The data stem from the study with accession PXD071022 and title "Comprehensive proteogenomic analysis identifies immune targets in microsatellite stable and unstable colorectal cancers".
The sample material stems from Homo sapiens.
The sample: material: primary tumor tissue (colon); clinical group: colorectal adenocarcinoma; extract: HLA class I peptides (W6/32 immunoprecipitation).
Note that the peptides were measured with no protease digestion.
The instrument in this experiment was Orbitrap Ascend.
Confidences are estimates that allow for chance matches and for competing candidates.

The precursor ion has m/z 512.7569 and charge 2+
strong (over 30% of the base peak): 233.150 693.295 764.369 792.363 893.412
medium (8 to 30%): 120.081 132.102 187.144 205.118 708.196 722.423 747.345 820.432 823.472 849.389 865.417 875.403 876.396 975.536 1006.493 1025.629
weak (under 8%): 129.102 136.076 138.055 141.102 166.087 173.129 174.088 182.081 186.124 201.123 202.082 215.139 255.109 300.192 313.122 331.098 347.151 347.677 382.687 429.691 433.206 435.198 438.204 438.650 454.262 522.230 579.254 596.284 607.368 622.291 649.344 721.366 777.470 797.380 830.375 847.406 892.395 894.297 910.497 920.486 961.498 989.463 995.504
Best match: DRYSGNVTI
Match confidence: secure, 99%
Mods: none
Formula: C43H69N13O16
Intensity explained: 61%
Cleavages seen: 6 of 8
From protein: Ubiquitin carboxyl-terminal hydrolase 45 (USP45, Q70EL2)
Organism: Homo sapiens
Precursor neutral mass: 1023.499 Da
Order not fixed by the main ion series: D1-Y3
Peak labels:
* 132.102 = y1
* 136.076 = Imm-Y
* 173.129 = internal-VT-28
* 201.123 = internal-VT
* 215.139 = y2-18
* 233.150 = y2
* 255.109 = b2-17
* 347.151 = b6^2
* 435.198 = b3
* 438.204 = b8-18^2
* 522.230 = b4
* 579.254 = b5
* 693.295 = b6
* 764.369 = a7
* 792.363 = b7
* 865.417 = a8
* 875.403 = b8-18
* 893.412 = b8